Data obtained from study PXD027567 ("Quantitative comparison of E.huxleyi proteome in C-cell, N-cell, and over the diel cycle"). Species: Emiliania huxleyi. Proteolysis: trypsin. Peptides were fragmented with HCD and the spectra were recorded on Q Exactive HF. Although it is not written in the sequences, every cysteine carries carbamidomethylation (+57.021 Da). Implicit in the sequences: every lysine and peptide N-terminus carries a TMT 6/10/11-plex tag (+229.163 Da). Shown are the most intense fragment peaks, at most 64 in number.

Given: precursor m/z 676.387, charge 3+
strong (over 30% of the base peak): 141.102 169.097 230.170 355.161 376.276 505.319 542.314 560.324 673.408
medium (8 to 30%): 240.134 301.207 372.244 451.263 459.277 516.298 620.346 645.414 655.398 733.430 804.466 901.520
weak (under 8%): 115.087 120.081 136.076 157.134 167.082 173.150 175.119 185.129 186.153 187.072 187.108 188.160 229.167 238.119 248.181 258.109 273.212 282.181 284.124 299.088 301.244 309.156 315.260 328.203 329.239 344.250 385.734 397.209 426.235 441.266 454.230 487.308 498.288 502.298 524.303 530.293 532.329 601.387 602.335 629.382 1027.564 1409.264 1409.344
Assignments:
- 141.102: internal PA-CO
- 157.134: internal AL-CO
- 169.097: internal PA
- 185.129: internal AL
- 187.072: internal AD
- 230.170: intact tag
- 240.134: internal PAA
- 258.109: internal AAD
- 273.212: a1
- 282.181: internal IPA
- 301.207: b1
- 344.250: a2
- 355.161: internal PAAD
- 372.244: b2
- 376.276: y1
- 397.209: internal PALD
- 441.266: b3-H2O
- 451.263: y6++
- 454.230: internal PAADV
- 459.277: b3
- 487.308: y2-H2O
- 505.319: y2
- 532.329: a4
- 542.314: b4-H2O
- 560.324: b4
- 602.335: y3-H2O
- 620.346: y3
- 645.414: a5
- 655.398: b5-H2O
- 673.408: b5
- 733.430: y4
- 804.466: y5
- 901.520: y6
- 1027.564: b9
What it could be: {"AASTIPAADVPALDEK": "99%"}
Mods: only the fixed ones | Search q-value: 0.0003 | Protein match: Malate dehydrogenase (EHUX00137_LOCUS3154, A0A6T0FVV8) | Taxon: Emiliania huxleyi | Observed mass: 2026.139 Da | Order not shown by the fragments: P6-D9